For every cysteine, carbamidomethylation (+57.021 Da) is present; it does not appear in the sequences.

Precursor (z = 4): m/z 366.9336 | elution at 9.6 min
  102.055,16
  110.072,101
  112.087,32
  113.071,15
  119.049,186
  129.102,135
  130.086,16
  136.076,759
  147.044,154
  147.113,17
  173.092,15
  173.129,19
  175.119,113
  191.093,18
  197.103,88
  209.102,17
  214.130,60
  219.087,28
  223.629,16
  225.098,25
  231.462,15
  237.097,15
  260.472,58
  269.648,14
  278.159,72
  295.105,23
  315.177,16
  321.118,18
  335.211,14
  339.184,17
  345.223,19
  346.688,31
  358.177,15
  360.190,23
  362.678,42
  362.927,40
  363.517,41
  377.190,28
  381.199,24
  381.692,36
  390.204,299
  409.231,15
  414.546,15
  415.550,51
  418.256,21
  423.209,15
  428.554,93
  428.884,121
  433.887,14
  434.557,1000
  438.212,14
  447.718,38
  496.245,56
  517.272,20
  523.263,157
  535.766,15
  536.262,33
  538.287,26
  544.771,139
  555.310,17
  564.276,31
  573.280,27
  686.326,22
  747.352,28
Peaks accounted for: y1 +R 175.119, y3 +SR 418.256, y4 +H 555.310, y4++ 278.159, y5++ +H 346.688, y5+++ 231.462, y6++ +S 390.204, y6+++ 260.472, y7++ +D 447.718, y8++ +P 496.245, y9++ +P 544.771, y9+++ 363.517, y10+++ +R 415.550, y11+++ +G 434.557, b3 +YGR 377.190, b6 +PPD 686.326, y4-NH3 538.287, y4-NH3++ 269.648, y6-H2O++ 381.199, y6-NH3++ 381.692, y9-H2O++ 535.766, y9-NH3++ 536.262, prec-NH3++++ 362.678, int(SH-CO) 197.103, int(GR) 214.130, int(SH) 225.098, Imm-H 110.072, Imm-R-NH3 112.087, Imm-Y 136.076, prec-NH3++++ iso1 362.927
Best candidate: YGRPPDSHHSRR, 90%
Modifications: none; Chemical formula: C61H93N25O18; Monoisotopic mass: 1463.7130 Da; Mass error: -5.3 ppm; Bond coverage: 10 of 11; Species: Homo sapiens

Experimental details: Source organism: Homo sapiens. Sample details: strain: HEK-293T; material: cells. The sample was digested using trypsin. Instrument: Q Exactive (fragmentation by HCD).